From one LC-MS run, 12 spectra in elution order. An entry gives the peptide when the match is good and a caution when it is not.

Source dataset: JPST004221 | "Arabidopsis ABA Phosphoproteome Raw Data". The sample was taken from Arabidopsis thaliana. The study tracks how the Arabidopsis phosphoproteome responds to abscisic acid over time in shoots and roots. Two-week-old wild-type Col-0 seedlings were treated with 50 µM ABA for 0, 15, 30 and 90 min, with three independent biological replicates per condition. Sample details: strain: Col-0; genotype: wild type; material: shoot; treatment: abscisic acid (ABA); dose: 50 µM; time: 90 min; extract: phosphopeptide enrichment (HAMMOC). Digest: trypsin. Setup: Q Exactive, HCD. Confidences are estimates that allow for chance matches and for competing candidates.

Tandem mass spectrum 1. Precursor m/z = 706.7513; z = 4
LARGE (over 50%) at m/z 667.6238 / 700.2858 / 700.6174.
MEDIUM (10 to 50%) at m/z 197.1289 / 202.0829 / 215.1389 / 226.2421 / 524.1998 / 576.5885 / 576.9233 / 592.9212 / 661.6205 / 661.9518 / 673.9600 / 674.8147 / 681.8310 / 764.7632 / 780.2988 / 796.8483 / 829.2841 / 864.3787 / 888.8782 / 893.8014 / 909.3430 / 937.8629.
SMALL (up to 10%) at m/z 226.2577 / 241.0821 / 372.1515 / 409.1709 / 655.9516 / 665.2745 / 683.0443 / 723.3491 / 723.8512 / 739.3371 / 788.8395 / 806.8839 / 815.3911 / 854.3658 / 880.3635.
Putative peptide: HY[+79.9663]SGRTDEDEEEEEEEDDDSNSK
Assignment confidence: more likely than not
Alternatives: HYS[+79.9663]GRTDEDEEEEEEEDDDSNSK [less likely]; HYSGRT[+79.9663]DEDEEEEEEEDDDSNSK [less likely]
Localization is not certain.
Identified fragments (best match): 829.2841 = b13^2+; 780.2988 = y7; 893.8014 = b14^2+; 764.7632 = b12^2+; 909.3430 = y8; 665.2745 = y6

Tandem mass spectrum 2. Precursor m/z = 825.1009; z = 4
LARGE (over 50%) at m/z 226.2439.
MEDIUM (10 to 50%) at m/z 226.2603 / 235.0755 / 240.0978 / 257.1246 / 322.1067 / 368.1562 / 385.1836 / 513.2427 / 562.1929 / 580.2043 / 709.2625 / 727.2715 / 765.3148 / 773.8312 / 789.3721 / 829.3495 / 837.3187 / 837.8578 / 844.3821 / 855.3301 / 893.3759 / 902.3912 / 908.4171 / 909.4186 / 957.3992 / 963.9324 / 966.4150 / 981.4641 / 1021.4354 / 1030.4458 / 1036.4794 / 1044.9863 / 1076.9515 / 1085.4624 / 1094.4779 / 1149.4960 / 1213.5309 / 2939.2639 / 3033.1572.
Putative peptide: SM[+15.9949]SGSGGFQQQQQQQQQQQQQQQHGNS[+79.9663]R
Assignment confidence: highly likely
Identified fragments: 1021.4354 = y16-17^2+; 957.3992 = y15-17^2+; 257.1246 = int(QQ); 1085.4624 = y17-17^2+; 829.3495 = y13-17^2+; 235.0755 = b2; 727.2715 = b8; 855.3301 = b9; 893.3759 = y14-17^2+; 322.1067 = b3; 2939.2639 = b26-17; 580.2043 = b7; 562.1929 = b7-18; 837.8578 = y13^2+; 709.2625 = b8-18; 1149.4960 = y18-17^2+; 1044.9863 = y17-98^2+; 1213.5309 = y19-17^2+; 513.2427 = int(QQQQ); 837.3187 = b9-18; 773.8312 = y12^2+; 385.1836 = int(QQQ); 765.3148 = y12-17^2+

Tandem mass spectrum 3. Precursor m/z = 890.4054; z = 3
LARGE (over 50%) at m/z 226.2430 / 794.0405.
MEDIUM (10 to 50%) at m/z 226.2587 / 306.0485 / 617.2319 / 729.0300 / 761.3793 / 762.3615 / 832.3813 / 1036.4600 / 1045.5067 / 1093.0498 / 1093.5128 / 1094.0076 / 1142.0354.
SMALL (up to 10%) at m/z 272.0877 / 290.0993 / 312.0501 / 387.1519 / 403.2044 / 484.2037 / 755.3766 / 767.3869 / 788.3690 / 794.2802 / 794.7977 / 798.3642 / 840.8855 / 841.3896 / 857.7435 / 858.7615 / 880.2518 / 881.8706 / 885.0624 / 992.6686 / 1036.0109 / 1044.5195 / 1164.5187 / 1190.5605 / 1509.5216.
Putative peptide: SSDPPPS[+79.9663]SSSSSSGNVVHHVKPAGER
Assignment confidence: less likely
Alternatives: SSDPPPSS[+79.9663]SSSSSGNVVHHVKPAGER [less likely]; SSDPPPSSSSSS[+79.9663]SGNVVHHVKPAGER [less likely]; SSDPPPSSSSS[+79.9663]SSGNVVHHVKPAGER [less likely]
Localization is not certain.
Identified fragments (best match): 794.0405 = y23^3+; 1142.0354 = y22^2+; 1094.0076 = y21^2+ M+1; 1093.5128 = y21^2+; 1036.4600 = y20-17^2+; 832.3813 = y24^3+; 1093.0498 = y22-98^2+; 1190.5605 = y23^2+; 272.0877 = b3-18; 857.7435 = parent-98^3+; 1044.5195 = y21-98^2+; 387.1519 = b4; 484.2037 = b5; 290.0993 = b3

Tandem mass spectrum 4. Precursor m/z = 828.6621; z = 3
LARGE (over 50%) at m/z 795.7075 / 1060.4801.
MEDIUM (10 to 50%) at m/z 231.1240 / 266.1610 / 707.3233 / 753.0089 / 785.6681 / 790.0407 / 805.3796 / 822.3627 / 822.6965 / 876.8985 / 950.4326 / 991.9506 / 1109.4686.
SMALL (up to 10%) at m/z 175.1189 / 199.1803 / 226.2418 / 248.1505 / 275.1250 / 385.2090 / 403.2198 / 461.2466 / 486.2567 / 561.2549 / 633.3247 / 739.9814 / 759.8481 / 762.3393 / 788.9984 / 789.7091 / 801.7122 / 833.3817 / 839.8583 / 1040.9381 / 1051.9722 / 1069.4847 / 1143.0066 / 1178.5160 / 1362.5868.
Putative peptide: IIM[+15.9949]DPEKSEDDDESSSSSS[+79.9663]SSR
Assignment confidence: less likely
Alternatives: IIM[+15.9949]DPEKSEDDDESSS[+79.9663]SSSSSR [less likely]; IIM[+15.9949]DPEKSEDDDES[+79.9663]SSSSSSSR [less likely]; IIM[+15.9949]DPEKSEDDDESSSSS[+79.9663]SSSR [less likely]
Localization is not certain.
Identified fragments (best match): 199.1803 = a2; 175.1189 = y1

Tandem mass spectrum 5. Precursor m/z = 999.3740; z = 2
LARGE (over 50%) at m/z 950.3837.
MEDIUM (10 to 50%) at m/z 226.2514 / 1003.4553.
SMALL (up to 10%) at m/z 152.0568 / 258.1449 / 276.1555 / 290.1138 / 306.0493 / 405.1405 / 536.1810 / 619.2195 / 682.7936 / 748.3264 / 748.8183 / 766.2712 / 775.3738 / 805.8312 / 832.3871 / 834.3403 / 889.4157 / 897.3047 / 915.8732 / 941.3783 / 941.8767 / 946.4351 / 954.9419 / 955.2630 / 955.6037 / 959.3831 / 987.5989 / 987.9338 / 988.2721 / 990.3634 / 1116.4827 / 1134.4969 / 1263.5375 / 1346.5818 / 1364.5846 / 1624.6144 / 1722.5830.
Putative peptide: S[+79.9663]YGDMTEMGGGGGGGGRDEK
Assignment confidence: almost certain
Identified fragments: 950.3837 = parent-98^2+; 1003.4553 = y12; 1134.4969 = y13; 276.1555 = y2; 834.3403 = y18^2+; 915.8732 = y19^2+; 1263.5375 = y14; 405.1405 = b4-98; 1364.5846 = y15; 990.3634 = parent-18^2+; 946.4351 = y11; 1624.6144 = b18-98; 766.2712 = b7-98; 258.1449 = y2-18; 889.4157 = y10; 897.3047 = b8-98; 682.7936 = y15^2+; 1722.5830 = b18; 805.8312 = y17^2+; 290.1138 = b3-98; 536.1810 = b5-98; 832.3871 = y9; 775.3738 = y8; 1116.4827 = y13-18; 1346.5818 = y15-18

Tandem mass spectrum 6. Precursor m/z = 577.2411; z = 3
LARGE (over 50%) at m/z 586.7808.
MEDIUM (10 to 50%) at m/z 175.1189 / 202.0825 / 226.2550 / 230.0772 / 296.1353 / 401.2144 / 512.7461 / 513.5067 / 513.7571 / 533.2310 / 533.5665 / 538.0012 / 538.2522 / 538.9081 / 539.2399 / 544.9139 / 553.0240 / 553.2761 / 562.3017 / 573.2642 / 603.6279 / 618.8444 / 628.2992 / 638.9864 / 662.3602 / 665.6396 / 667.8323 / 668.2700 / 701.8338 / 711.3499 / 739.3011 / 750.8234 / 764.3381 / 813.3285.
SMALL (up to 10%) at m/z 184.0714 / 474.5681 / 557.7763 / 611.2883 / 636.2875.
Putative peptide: NDFT[+79.9663]PEEEEEVRR
Assignment confidence: highly likely
Identified fragments: 586.7808 = y9^2+; 701.8338 = y11-98^2+; 628.2992 = y10-98^2+; 538.2522 = y8^2+; 230.0772 = b2; 175.1189 = y1; 750.8234 = y11^2+; 202.0825 = a2

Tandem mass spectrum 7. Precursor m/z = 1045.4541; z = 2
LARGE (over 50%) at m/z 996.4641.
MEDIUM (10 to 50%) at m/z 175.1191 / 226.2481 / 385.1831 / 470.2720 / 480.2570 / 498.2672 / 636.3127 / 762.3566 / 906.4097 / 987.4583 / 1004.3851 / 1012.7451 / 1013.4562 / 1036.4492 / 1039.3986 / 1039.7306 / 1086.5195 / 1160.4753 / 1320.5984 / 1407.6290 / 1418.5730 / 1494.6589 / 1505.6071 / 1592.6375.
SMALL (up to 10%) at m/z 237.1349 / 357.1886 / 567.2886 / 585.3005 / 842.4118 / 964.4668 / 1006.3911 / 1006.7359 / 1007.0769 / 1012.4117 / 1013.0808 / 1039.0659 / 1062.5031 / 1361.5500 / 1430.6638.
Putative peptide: LGGGGGVSSGGGSGVGSGS[+79.9663]SNM[+15.9949]LR
Assignment confidence: more likely than not
Alternatives: LGGGGGVSSGGGSGVGSGSS[+79.9663]NM[+15.9949]LR [less likely]; LGGGGGVSSGGGSGVGS[+79.9663]GSSNM[+15.9949]LR [less likely]
Localization is not certain.
Identified fragments (best match): 996.4641 = parent-98^2+; 1004.3851 = y9; 470.2720 = a7; 906.4097 = y9-98; 1592.6375 = y17; 498.2672 = b7; 1494.6589 = y17-98; 987.4583 = b14; 1086.5195 = b15; 1036.4492 = parent-18^2+; 1013.4562 = parent-64^2+; 175.1191 = y1; 1320.5984 = y15-98; 1505.6071 = y16; 1418.5730 = y15; 636.3127 = y5; 480.2570 = b7-18; 1407.6290 = y16-98; 1160.4753 = y11; 762.3566 = y7-98; 1062.5031 = y11-98; 585.3005 = b8; 1361.5500 = y14; 567.2886 = b8-18

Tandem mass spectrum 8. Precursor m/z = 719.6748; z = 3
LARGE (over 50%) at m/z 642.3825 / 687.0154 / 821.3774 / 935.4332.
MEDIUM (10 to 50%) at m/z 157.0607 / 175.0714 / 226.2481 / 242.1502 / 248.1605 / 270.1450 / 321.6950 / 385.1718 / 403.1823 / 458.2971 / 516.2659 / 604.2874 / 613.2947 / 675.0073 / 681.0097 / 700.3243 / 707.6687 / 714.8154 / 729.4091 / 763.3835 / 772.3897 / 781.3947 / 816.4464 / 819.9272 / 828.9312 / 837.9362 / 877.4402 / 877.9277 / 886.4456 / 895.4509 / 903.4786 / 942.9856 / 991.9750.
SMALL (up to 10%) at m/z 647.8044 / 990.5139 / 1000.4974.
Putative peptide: SSLDLGRPSSS[+79.9663]SSSSPSPLTK
Assignment confidence: about even
Alternatives: SSLDLGRPS[+79.9663]SSSSSSPSPLTK [less likely]; SSLDLGRPSS[+79.9663]SSSSSPSPLTK [less likely]; SSLDLGRPSSSS[+79.9663]SSSPSPLTK [less likely]
Localization is not certain.
Identified fragments (best match): 642.3825 = y6; 687.0154 = parent-98^3+; 935.4332 = y18^2+; 821.3774 = y16^2+; 270.1450 = b3-18; 729.4091 = y7; 816.4464 = y8; 175.0714 = b2; 877.9277 = y17^2+; 886.4456 = y9-17; 772.3897 = y16-98^2+; 903.4786 = y9; 458.2971 = y4; 403.1823 = b4; 385.1718 = b4-18; 828.9312 = y17-98^2+; 991.9750 = y19^2+; 321.6950 = y6^2+; 248.1605 = y2; 942.9856 = y19-98^2+; 157.0607 = b2-18; 516.2659 = b5; 990.5139 = y10; 1000.4974 = b10

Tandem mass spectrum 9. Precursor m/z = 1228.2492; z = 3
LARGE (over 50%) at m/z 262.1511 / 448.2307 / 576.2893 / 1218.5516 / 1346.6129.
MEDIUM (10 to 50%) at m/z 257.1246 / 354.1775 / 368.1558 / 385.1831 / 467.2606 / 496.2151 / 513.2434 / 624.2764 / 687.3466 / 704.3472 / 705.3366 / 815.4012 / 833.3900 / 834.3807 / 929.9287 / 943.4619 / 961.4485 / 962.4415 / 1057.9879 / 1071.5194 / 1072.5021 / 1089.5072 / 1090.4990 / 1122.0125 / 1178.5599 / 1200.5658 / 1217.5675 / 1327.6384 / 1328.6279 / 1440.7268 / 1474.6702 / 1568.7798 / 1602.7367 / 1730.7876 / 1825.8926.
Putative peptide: GYPQQIQQQQQLQQQQQQQQQQQEQQWSR at M+1
Assignment confidence: highly likely
Identified fragments: 262.1511 = y2; 448.2307 = y3; 576.2893 = y4; 687.3466 = b6; 704.3472 = y5; 1089.5072 = y8; 1440.7268 = b12; 961.4485 = y7; 833.3900 = y6; 257.1246 = int(QQ); 385.1831 = int(QQQ); 354.1775 = int(PQQ); 1071.5194 = b9; 1217.5675 = y9; 1568.7798 = b13; 943.4619 = b8; 815.4012 = b7; 1327.6384 = b11; 513.2434 = int(QQQQ); 467.2606 = int(PQQI)

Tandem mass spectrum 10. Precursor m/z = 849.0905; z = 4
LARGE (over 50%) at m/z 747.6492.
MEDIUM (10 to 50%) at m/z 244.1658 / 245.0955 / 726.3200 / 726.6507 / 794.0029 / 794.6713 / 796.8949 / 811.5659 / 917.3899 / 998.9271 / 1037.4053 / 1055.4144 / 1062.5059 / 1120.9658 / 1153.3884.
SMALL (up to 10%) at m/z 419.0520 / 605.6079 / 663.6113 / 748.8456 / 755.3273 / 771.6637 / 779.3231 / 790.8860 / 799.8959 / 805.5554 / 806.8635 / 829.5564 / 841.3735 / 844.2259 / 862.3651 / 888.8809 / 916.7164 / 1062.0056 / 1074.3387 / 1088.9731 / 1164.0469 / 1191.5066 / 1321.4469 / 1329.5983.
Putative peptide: EGGGGGGGAGS[+79.9663]GSGGAPM[+15.9949]YGGGMVTTM[+15.9949]GHQFSHHFS
Assignment confidence: less likely
Alternatives: EGGGGGGGAGS[+79.9663]GSGGAPM[+15.9949]YGGGM[+15.9949]VTTMGHQFSHHFS [less likely]; EGGGGGGGAGSGS[+79.9663]GGAPM[+15.9949]YGGGM[+15.9949]VTTMGHQFSHHFS [less likely]
Localization is not certain.
Identified fragments (best match): 747.6492 = y20^3+; 1055.4144 = b16-98; 917.3899 = y17^2+; 1120.9658 = y20^2+; 998.9271 = y18^2+; 1153.3884 = b16; 1088.9731 = y20-64^2+; 888.8809 = y16^2+

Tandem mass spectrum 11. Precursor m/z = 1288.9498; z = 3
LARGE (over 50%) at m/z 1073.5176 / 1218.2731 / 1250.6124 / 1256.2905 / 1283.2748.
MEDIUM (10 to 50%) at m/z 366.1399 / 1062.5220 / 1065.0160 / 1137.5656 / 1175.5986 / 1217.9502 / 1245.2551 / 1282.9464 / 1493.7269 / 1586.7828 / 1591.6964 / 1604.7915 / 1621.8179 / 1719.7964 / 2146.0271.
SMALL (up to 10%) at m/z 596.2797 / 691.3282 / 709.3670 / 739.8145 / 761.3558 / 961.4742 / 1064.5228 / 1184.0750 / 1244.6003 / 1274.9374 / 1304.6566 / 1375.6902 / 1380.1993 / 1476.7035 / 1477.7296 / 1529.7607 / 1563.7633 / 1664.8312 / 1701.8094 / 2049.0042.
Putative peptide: DPS[+79.9663]RASLGNEEELIKPPESATSTAELTTVQSENQR
Assignment confidence: about even
Alternatives: DPSRAS[+79.9663]LGNEEELIKPPESATSTAELTTVQSENQR [about even]
Localization is not certain.
Identified fragments (best match): 1073.5176 = y20^2+; 1256.2905 = parent-98^3+; 1250.6124 = y34^3+; 1283.2748 = parent-17^3+; 2146.0271 = y20; 1137.5656 = y21^2+; 1719.7964 = b15; 1591.6964 = b14; 1621.8179 = b15-98; 1282.9464 = parent-18^3+; 1062.5220 = y9; 1493.7269 = b14-98; 1065.0160 = y20-17^2+; 1175.5986 = y10; 761.3558 = y6; 739.8145 = b13^2+; 961.4742 = y8; 1304.6566 = y11; 2049.0042 = y19; 1529.7607 = y28^2+; 596.2797 = b6-98; 1563.7633 = y14; 1064.5228 = y20-18^2+; 1664.8312 = y15; 709.3670 = b7-98; 1701.8094 = b15-18; 1375.6902 = y12

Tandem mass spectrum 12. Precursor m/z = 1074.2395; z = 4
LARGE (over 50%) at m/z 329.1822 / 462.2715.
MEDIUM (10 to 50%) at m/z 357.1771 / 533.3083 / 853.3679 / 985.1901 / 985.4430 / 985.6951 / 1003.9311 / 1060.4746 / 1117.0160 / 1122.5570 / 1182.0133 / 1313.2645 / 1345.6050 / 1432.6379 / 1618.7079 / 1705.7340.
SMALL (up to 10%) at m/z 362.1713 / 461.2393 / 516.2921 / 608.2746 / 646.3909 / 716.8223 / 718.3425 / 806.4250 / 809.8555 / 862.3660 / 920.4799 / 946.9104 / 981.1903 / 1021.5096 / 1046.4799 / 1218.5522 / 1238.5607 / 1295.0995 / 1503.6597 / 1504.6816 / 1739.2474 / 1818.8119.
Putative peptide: GADIPTYVMGVNEQDYGHDVANIISNAS[+79.9663]C[+57.0215]TTNC[+57.0215]LAPFAK
Assignment confidence: about even
Alternatives: GADIPTYVMGVNEQDYGHDVANIIS[+79.9663]NASC[+57.0215]TTNC[+57.0215]LAPFAK [less likely]; GADIPTYVMGVNEQDY[+79.9663]GHDVANIISNASC[+57.0215]TTNC[+57.0215]LAPFAK [less likely]
Localization is not certain.
Identified fragments (best match): 462.2715 = y4; 329.1822 = a4; 1313.2645 = y35^3+; 357.1771 = b4; 533.3083 = y5; 1122.5570 = y10; 806.4250 = y7; 1739.2474 = y31^2+; 920.4799 = y8; 461.2393 = int(PTYV); 1021.5096 = y9; 646.3909 = y6; 362.1713 = int(PTY); 718.3425 = b7